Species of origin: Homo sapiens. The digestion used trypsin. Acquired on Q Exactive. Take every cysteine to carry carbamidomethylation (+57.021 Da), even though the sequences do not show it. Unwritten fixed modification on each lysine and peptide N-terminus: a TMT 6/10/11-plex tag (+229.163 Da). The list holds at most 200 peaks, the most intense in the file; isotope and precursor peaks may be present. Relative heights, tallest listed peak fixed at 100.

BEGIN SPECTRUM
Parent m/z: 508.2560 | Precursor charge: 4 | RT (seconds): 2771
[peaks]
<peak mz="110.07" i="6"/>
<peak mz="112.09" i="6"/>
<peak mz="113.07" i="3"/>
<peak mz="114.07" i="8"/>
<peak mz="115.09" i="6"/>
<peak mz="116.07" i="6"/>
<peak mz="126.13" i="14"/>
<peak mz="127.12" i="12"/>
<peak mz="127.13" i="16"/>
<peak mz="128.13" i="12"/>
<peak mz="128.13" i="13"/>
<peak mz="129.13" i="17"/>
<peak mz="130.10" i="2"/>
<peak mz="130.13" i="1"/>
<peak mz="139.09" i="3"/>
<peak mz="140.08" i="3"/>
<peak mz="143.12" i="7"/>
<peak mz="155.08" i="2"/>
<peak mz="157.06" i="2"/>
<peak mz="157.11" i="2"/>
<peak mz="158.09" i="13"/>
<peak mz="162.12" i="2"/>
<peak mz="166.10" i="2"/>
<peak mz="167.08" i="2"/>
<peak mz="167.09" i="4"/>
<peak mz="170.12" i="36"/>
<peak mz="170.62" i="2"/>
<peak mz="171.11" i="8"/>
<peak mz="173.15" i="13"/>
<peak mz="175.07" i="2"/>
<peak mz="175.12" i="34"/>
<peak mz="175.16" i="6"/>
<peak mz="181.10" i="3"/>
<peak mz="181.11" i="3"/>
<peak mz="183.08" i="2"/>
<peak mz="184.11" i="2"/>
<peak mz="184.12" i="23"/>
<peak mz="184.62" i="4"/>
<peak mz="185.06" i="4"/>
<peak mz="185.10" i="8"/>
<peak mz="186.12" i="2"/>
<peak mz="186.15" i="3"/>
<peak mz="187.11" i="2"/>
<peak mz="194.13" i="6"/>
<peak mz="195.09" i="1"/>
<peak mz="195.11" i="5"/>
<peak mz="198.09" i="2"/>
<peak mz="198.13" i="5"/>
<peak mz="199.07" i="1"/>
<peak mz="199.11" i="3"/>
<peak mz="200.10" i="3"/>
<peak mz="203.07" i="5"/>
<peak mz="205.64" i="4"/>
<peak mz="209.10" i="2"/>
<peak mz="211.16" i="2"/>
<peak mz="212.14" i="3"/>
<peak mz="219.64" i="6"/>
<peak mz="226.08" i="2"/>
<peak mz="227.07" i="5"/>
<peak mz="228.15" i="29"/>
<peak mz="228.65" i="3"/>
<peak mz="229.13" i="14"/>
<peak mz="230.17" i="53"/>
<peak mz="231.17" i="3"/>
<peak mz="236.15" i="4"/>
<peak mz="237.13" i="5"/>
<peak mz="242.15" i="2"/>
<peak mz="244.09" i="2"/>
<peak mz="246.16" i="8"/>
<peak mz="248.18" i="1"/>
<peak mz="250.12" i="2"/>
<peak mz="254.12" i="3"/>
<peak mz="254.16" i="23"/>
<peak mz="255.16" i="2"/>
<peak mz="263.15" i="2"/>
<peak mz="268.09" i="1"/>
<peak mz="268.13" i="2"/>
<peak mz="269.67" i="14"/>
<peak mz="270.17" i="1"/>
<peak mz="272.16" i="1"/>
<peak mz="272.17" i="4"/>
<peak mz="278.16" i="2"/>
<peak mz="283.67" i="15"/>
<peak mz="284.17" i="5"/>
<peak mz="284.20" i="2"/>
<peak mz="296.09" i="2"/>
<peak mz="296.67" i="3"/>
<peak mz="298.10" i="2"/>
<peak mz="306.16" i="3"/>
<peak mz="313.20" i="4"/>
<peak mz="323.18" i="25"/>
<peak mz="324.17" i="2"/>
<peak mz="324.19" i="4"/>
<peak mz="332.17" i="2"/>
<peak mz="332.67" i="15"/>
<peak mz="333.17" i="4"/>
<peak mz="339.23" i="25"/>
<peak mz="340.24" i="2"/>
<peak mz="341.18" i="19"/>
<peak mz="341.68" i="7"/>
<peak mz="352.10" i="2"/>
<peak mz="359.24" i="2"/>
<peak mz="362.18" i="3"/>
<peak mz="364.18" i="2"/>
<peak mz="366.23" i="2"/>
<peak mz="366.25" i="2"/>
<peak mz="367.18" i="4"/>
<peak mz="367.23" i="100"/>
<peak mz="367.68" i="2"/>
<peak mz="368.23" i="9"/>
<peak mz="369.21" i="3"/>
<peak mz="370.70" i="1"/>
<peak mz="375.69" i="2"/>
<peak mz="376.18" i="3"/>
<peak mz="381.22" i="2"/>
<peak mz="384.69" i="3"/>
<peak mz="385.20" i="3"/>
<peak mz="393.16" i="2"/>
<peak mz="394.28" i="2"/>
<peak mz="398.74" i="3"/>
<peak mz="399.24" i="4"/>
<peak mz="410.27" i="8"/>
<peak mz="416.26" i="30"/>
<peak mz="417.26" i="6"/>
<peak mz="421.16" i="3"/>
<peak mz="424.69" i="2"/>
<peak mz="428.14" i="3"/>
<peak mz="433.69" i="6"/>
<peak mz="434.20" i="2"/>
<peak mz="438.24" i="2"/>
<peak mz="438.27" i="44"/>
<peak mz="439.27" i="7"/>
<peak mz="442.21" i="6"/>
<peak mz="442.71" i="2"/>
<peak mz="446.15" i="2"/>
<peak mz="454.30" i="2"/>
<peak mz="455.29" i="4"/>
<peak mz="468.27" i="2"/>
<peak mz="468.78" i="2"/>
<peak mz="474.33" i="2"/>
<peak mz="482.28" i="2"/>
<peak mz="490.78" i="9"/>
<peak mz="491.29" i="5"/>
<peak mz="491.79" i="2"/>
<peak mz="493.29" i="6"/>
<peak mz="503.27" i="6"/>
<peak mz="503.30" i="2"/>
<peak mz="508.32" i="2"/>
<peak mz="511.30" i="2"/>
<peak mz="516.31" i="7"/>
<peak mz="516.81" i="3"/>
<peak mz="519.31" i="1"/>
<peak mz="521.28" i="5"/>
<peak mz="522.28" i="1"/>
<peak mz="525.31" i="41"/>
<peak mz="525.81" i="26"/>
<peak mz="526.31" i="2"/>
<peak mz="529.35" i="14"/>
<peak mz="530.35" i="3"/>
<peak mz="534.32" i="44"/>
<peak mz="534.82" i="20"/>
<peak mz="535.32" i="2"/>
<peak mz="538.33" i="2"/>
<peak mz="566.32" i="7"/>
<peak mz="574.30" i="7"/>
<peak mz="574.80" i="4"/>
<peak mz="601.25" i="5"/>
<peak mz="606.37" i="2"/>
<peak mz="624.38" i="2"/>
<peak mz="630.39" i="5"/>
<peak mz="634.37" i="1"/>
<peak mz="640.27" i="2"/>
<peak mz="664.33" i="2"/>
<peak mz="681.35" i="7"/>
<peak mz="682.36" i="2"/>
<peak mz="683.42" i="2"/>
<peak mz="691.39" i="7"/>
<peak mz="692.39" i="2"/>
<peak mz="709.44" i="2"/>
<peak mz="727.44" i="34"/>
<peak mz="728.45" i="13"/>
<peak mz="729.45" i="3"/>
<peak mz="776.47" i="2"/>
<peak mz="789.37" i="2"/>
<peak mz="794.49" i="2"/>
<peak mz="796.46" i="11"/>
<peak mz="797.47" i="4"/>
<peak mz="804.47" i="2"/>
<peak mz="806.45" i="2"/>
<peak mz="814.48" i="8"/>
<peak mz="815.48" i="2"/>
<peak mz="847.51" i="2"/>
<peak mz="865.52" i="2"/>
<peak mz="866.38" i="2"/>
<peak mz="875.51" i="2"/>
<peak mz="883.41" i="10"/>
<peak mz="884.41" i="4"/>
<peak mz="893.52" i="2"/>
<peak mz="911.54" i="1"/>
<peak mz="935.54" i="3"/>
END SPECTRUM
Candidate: HAQDSDPRS(+79.97)PTLGIAR (confidence 99%)
Modified residues: phosphorylation on S9
Elemental formula: C79[13C]4H138N26[15N]O30P
Mass error: +0.2 ppm
Share of listed intensity explained: 64%
Bonds covered: 13 of 15
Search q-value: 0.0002
Protein match: Cell division cycle-associated protein 3 (CDCA3, Q99618)
Residues: 60-75
Organism: Homo sapiens
Precursor neutral mass: 2028.995 Da
Labelled peaks: {"110.07": "imm. H", "112.09": "imm. R-NH3", "126.13": "tag reporter", "127.12": "tag reporter", "127.13": "tag reporter", "128.13": "tag reporter", "128.13": "tag reporter", "129.13": "tag reporter", "130.13": "tag reporter", "143.12": "internal LG-CO", "157.11": "y1-H2O", "158.09": "y1-NH3", "171.11": "internal LG", "175.07": "internal DS-CO", "175.12": "y1", "181.10": "internal PT-H2O", "184.12": "b1^2+", "184.62": "b1^2+ 13C", "185.06": "internal DS-H2O", "199.11": "internal PT", "200.10": "internal AQ", "203.07": "internal DS", "219.64": "b2^2+", "229.13": "y2-NH3", "230.17": "whole tag", "231.17": "whole tag 13C", "242.15": "internal GIA", "244.09": "internal QD", "246.16": "y2", "254.16": "internal PR", "255.16": "internal PR 13C", "272.16": "internal TLG", "283.67": "b3^2+", "284.17": "b3^2+ 13C", "284.20": "internal LGI", "332.17": "b4-H2O^2+", "332.67": "b4-NH3^2+", "333.17": "b4-NH3^2+ 13C", "339.23": "a1", "340.24": "a1 13C", "341.18": "b4^2+", "341.68": "b4^2+ 13C", "359.24": "y3", "367.23": "b1", "368.23": "b1 13C", "369.21": "internal PTLG", "375.69": "b5-H2O^2+", "376.18": "b5-NH3^2+", "384.69": "b5^2+", "398.74": "y8-H3PO4^2+", "399.24": "y4-NH3", "410.27": "a2", "416.26": "y4", "417.26": "y4 13C", "421.16": "internal PRS(+79.97)", "433.69": "b6-NH3^2+", "434.20": "b6-NH3^2+ 13C", "438.27": "b2", "439.27": "b2 13C", "442.21": "b6^2+", "442.71": "b6^2+ 13C", "446.15": "internal QDSD", "525.31": "y10-H3PO4^2+", "525.81": "y10-H3PO4^2+ 13C", "526.31": "y10-H3PO4^2+ 13C2", "529.35": "y5", "530.35": "y5 13C", "538.33": "a3", "566.32": "b3", "574.30": "y10^2+", "574.80": "y10^2+ 13C", "630.39": "y6", "664.33": "b4-NH3", "681.35": "b4", "682.36": "b4 13C", "709.44": "y7-H2O", "727.44": "y7", "728.45": "y7 13C", "729.45": "y7 13C2", "796.46": "y8-H3PO4", "797.47": "y8-H3PO4 13C", "866.38": "b6-NH3", "883.41": "b6", "884.41": "b6 13C"}